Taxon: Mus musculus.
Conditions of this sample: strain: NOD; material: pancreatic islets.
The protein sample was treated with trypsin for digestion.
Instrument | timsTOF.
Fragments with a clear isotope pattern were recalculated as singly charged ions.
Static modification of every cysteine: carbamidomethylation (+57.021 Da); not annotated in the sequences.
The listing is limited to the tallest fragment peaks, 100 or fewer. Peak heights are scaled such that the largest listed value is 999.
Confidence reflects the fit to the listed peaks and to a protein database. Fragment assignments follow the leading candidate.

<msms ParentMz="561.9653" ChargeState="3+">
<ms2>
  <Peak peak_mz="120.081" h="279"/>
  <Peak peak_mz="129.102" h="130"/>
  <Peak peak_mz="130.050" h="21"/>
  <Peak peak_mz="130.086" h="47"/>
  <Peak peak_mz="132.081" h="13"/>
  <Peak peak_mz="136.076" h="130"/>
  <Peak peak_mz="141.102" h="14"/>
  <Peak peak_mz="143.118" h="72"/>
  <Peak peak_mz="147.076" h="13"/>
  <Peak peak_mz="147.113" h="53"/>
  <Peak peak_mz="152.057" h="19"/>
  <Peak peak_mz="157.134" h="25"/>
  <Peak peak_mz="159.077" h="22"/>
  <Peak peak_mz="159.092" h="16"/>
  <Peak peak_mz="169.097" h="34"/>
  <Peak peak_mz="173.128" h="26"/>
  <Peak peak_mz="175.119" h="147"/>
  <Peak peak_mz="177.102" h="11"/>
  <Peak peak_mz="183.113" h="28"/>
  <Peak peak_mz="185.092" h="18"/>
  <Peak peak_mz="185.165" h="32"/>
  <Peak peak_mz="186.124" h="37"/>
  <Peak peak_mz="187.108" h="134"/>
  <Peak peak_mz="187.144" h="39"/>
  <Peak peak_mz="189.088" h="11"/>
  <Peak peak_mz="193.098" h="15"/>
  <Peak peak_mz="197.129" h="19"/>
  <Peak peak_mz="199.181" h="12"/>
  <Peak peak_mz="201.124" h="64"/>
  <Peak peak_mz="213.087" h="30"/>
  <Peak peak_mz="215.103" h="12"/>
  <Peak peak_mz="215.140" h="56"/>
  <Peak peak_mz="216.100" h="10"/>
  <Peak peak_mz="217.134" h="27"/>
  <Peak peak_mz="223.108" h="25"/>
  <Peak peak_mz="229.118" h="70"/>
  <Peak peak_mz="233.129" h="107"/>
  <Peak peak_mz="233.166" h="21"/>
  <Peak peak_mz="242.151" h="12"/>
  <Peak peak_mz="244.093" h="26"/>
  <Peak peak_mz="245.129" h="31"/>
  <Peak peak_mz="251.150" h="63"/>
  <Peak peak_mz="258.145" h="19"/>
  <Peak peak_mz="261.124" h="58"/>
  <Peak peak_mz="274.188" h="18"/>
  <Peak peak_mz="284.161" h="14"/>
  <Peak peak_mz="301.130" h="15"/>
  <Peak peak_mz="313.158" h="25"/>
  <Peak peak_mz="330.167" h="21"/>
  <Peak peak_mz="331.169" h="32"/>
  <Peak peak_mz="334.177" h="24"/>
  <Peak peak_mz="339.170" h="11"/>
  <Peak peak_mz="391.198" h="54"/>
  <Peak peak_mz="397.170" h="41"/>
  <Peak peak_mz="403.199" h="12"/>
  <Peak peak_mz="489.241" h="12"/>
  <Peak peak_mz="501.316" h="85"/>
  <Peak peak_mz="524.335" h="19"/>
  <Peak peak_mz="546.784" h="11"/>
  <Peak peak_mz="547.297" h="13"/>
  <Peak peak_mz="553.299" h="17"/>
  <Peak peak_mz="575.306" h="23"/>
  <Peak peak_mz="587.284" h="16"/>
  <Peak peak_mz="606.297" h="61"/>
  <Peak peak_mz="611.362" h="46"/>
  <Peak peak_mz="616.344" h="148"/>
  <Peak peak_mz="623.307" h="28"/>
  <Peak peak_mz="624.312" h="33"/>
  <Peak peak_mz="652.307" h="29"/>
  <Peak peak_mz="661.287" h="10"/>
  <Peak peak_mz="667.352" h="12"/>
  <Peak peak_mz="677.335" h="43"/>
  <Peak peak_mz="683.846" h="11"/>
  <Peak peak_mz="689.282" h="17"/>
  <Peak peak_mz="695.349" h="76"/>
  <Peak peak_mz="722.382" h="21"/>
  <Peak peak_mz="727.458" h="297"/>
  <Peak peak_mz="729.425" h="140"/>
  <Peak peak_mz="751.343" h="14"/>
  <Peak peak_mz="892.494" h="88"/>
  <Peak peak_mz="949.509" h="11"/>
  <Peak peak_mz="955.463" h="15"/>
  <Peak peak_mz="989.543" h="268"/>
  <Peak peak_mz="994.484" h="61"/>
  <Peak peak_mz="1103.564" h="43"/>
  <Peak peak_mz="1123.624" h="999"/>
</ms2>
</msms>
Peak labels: imm Y 136.076, y1 175.119, b2 251.150, y2 274.188, b7-H2O²⁺ 339.170, y4 501.316, b6-H2O 606.297, y5 616.344, b6 624.312, a7 667.352, b7-H2O 677.335, b7 695.349, y6 729.425, y7 892.494, b9 955.463, y8 989.543
Top candidate: LHGTQSAPYIDQVVR
Match confidence: very high
Not ruled out: none in contention
Mods: none
Chemical formula: C74H118N22O23
Monoisotopic mass: 1682.8740 Da
Error: +0.0 ppm
Matched intensity: 27%
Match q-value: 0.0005
Protein: Neuroendocrine convertase 2 (Pcsk2, P21661)
Location: 590-604
Protein's organism: Mus musculus
Measured neutral mass: 1682.874 Da